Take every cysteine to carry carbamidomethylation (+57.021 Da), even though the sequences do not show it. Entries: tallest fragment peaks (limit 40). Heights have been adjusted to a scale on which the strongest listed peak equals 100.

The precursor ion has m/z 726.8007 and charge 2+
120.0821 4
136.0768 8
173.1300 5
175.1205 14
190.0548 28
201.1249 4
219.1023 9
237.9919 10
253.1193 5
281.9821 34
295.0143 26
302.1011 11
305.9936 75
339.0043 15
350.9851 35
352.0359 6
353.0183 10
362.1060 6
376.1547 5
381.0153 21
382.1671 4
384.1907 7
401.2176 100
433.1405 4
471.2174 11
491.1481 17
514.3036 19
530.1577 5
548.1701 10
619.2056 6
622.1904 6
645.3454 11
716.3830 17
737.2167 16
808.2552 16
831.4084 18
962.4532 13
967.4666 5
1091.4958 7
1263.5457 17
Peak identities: y1+ 175.1205, y3+ 401.2176, y4+ 514.3036, y5+ 645.3454, y6+ 716.3830, y7+ 831.4084, y8+ 962.4532, y9+ 1091.4958, y11+ 1263.5457, b1+ 190.0548, b3+ 362.1060, b4+ 491.1481, b5+ 622.1904, b6+ 737.2167, b7+ 808.2552, y3-NH3+ 384.1907, internal-GDE 302.1011, internal-GDEM 433.1405
Interpretation: [Acetyl]-M[Oxidation]GDEMDAMIPER
Conf.: 99%
Alternative assignments: none close
Modified residues: acetylation on the N-terminus and oxidation on M1 | Molecular formula: C57H93N15O23S3 | Calculated mass: 1451.5731 Da | Mass error: +9.5 ppm | Matched intensity: 51% | Source protein: Nuclear pore complex protein Nup214 (NUP214, P35658)

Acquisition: Sample origin: Homo sapiens. The digestion used trypsin. Tandem mass spectra were obtained by HCD.